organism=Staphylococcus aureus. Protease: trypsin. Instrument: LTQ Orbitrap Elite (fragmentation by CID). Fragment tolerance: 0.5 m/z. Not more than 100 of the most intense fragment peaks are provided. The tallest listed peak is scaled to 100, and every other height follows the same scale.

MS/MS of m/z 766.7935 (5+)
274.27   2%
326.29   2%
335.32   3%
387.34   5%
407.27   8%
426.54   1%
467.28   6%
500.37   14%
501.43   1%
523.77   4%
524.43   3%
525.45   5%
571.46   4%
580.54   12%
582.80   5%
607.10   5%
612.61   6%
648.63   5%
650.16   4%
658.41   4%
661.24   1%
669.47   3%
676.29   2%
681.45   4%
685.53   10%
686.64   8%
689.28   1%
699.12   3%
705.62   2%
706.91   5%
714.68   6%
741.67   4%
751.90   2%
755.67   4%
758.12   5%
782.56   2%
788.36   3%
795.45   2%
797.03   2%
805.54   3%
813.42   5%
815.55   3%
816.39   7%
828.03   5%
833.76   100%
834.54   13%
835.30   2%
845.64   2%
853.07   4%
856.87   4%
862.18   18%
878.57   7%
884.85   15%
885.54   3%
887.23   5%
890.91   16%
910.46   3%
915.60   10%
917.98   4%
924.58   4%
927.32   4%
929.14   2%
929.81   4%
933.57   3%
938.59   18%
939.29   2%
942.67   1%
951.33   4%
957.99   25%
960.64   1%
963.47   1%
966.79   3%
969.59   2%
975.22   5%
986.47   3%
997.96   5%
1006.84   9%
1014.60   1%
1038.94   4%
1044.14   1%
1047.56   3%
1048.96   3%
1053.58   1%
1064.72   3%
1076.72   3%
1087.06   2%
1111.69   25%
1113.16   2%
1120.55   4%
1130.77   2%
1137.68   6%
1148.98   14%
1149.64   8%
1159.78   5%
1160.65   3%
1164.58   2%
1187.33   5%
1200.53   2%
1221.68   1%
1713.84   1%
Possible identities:
  HLVDEPQNLIKQNC[Propionamide]DQFEKLGEYGFQNALIVR - more likely than not
Interpreted peaks: y2 274.27, y3 387.34, y4 500.37, y5 571.46, y6 685.53, y7 813.42, y7++ 407.27, b8++ 467.28, b10 1159.78, b10++ 580.54, b18++ 1111.69, b23+++ 938.59, b29+++ 1148.98, b8-H2O 915.60, y17++ or b25+++ 1006.84, y4 isotope 501.43, b10 isotope 1160.65